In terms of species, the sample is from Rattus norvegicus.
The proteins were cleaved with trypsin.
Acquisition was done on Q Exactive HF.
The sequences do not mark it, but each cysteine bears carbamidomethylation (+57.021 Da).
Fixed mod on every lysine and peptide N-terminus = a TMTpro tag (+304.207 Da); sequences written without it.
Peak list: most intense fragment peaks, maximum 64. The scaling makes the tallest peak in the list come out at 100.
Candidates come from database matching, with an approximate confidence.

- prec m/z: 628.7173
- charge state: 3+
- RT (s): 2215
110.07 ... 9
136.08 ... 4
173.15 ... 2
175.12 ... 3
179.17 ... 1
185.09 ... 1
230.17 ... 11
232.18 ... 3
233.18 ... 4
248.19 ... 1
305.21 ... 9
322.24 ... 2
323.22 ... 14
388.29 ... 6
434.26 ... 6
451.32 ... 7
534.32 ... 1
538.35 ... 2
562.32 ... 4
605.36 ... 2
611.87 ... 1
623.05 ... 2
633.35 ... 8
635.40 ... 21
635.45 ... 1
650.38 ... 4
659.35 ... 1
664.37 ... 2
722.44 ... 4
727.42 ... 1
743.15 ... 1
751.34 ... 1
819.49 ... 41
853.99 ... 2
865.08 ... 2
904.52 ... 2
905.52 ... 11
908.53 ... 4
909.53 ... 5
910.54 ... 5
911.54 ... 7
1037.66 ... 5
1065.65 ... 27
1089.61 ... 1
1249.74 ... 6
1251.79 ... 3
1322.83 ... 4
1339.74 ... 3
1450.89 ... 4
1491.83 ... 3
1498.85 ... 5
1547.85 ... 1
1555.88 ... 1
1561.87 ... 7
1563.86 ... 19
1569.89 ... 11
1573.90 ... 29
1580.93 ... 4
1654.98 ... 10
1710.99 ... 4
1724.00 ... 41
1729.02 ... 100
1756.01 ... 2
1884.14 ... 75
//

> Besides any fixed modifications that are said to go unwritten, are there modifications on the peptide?
None to report.

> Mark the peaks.
305.21 = intact tag, 434.26 = b1, 451.32 = y1, 534.32 = a2, 538.35 = y2, 562.32 = b2, 605.36 = a3, 623.05 = parent-17^3, 633.35 = b3, 635.40 = y3, 722.44 = y4, 819.49 = y5, 1037.66 = a4, 1065.65 = b4, 1249.74 = b6, 1251.79 = y6, 1322.83 = y7, 1450.89 = y8, 1884.14 = parent

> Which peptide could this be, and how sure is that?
{"EQAKPSPSK": "99%"}

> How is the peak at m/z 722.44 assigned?
The peak at m/z 722.44 belongs to y4, i.e. the last 4 residues (SPSK), charge 1+.

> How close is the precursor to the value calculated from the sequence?
Calculated m/z: 628.7172; error: +0.1 ppm.

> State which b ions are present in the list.
b1, b2, b3, b4 and b6.

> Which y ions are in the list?
y1, y2, y3, y4, y5, y6, y7 and y8.